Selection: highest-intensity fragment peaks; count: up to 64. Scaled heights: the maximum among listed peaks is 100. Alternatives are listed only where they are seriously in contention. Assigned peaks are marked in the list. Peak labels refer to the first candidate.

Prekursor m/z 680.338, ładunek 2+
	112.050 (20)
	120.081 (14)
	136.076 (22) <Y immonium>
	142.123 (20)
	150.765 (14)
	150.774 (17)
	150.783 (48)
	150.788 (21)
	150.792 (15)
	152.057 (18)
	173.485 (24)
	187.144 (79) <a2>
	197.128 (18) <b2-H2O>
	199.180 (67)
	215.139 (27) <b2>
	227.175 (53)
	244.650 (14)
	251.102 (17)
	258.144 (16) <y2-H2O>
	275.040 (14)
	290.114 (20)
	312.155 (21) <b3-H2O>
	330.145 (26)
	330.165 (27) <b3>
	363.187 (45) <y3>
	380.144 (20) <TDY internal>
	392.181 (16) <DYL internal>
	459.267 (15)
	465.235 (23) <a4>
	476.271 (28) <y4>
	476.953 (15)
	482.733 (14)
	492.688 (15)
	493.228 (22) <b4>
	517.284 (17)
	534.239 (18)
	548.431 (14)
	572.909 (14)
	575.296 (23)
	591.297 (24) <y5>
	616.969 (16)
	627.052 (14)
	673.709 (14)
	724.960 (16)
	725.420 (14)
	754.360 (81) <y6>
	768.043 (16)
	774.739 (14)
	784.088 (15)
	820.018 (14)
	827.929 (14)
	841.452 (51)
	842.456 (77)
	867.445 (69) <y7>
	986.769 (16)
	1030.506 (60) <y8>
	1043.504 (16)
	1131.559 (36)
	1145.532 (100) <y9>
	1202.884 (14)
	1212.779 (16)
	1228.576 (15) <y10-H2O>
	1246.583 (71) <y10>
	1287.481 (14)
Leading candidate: ITDYLYDLSEK, 99%
Modifications: none | Formula: C62H94N12O22 | Share of listed intensity explained: 45% | Taxon: Chlamydomonas reinhardtii | Observed mass: 1358.661 Da

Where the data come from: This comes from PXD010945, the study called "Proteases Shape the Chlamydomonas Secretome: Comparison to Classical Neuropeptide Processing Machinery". The sample material stems from Chlamydomonas reinhardtii. The protein sample was treated with trypsin for digestion. Spectra from Orbitrap Fusion.